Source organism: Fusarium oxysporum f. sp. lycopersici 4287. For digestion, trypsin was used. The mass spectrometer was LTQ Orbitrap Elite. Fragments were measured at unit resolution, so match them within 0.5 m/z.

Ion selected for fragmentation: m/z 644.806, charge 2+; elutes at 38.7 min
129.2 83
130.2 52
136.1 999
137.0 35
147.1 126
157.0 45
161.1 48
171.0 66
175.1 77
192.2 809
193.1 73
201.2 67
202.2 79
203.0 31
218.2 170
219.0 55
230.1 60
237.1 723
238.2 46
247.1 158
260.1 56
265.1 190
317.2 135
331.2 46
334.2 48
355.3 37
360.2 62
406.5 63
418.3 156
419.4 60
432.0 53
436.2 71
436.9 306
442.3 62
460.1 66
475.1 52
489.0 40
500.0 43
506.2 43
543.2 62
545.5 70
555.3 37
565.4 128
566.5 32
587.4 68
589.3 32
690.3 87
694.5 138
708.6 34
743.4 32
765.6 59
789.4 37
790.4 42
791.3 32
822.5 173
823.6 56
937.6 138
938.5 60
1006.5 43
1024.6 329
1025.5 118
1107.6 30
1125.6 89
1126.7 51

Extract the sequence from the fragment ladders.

The uncharged mass of the precursor at m/z 644.806 (2+) is 1287.597 Da.

y fragments, read from the C-terminus, starting with one water and one proton (19.018):
y1 147.1: +128.1 = K/Q
y2 218.2: +71.1 = A
y3 317.2: +99.0 = V
y4 418.3: +101.1 = T
y5 565.4: +147.1 = F
y6 694.5: +129.1 = E
y7 765.6: +71.1 = A
y8 822.5: +56.9 = G
y9 937.6: +115.1 = D
y10 1024.6: +87.0 = S
y11 1125.6: +101.0 = T
The last y ion falls 163.0 short of MH+, which corresponds to Y

Result: YTSDGAEFTVAK, 1287.598 Da (calculated). Telling K from Q takes more than these masses.

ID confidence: confident, 99%
Fragment annotation: y1 at 147.1, y2 at 218.2, y3 at 317.2, y4 at 418.3, y5 at 565.4, y6 at 694.5, y7 at 765.6, y8 at 822.5, y9 at 937.6, y10 at 1024.6, y11 at 1125.6, b2 at 265.1, y1-H2O at 129.2, y2-NH3 at 201.2, y10-H2O at 1006.5, y11-H2O at 1107.6, b2-H2O at 247.1, b3-H2O at 334.2, b5-H2O at 506.2, a2 at 237.1, y4 isotope at 419.4, y5 isotope at 566.5, y8 isotope at 823.6, y9 isotope at 938.5, y10 isotope at 1025.5, y11 isotope at 1126.7